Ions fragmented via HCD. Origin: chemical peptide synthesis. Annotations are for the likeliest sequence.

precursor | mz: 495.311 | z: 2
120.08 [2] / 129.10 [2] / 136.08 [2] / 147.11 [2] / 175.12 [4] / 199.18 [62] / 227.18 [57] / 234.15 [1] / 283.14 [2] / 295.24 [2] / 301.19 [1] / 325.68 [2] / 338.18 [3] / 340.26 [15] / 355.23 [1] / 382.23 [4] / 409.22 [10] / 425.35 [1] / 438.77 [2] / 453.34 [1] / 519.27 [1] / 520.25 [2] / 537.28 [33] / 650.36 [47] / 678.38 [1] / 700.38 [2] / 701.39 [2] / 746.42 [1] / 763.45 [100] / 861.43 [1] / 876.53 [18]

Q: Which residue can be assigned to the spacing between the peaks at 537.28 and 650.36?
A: Delta = 113.08; match: leucine or isoleucine (L/I) (residue mass 113.08).

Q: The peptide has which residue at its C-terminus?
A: R, that is, arginine.

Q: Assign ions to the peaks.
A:
* 136.08 = imm. Y
* 175.12 = y1
* 199.18 = a2
* 227.18 = b2
* 325.68 = y5++
* 338.18 = y2
* 340.26 = b3
* 355.23 = int LLQ
* 382.23 = y6++
* 409.22 = y3
* 425.35 = a4
* 438.77 = y7++
* 453.34 = b4
* 520.25 = y4-NH3
* 537.28 = y4
* 650.36 = y5
* 746.42 = y6-NH3
* 763.45 = y6
* 876.53 = y7

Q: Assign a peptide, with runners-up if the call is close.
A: {"ILLLQAYR": "confident"}

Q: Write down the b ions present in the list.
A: b2, b3 and b4.

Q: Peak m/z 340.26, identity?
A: The m/z 340.26 peak is b3, meaning the first 3 residues (ILL), charge 1+.

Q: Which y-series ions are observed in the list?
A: y1, y2, y3, y4, y5, y6 and y7.